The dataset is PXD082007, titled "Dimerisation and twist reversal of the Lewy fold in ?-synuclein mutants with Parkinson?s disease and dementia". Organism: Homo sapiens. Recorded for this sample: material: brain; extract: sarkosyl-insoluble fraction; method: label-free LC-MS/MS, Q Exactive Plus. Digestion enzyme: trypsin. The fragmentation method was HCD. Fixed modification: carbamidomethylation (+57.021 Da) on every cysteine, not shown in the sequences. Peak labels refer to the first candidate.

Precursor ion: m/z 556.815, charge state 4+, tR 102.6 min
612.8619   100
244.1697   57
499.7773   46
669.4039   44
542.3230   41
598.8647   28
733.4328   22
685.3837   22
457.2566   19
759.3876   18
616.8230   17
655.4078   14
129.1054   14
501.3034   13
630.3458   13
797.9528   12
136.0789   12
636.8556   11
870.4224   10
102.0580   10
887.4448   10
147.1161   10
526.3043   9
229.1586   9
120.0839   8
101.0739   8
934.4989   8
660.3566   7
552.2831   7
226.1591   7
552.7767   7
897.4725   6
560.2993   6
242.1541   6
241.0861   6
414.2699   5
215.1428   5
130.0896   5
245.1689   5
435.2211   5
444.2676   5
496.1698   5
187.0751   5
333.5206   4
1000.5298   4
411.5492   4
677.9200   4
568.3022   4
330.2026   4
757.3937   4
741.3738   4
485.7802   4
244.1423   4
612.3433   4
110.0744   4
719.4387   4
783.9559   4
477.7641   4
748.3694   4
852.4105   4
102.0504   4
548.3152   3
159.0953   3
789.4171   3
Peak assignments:
333.52 b9^3+
414.27 y4
435.22 y8-H2O^2+
499.78 b9^2+
501.30 y5
612.86 b11^2+
630.35 y6
669.40 b12^2+
733.43 b13^2+
741.37 y7-H2O
759.39 y7
797.95 b14^2+
870.42 y8-NH3
887.44 y8
897.47 b16-NH3^2+
934.50 b17^2+
1000.53 y9
Rank 1: SARIARNTQIIIQEESGIPK
Match confidence: 99%
Mods: none
Molecular formula: C95H166N30O31
Backbone bonds with an ion: 8 of 19
Source protein: Methylmalonyl-CoA mutase, mitochondrial (MMUT, P22033)
Location: 401-420
Stretches of unproven order: S1-Q9, I18-K20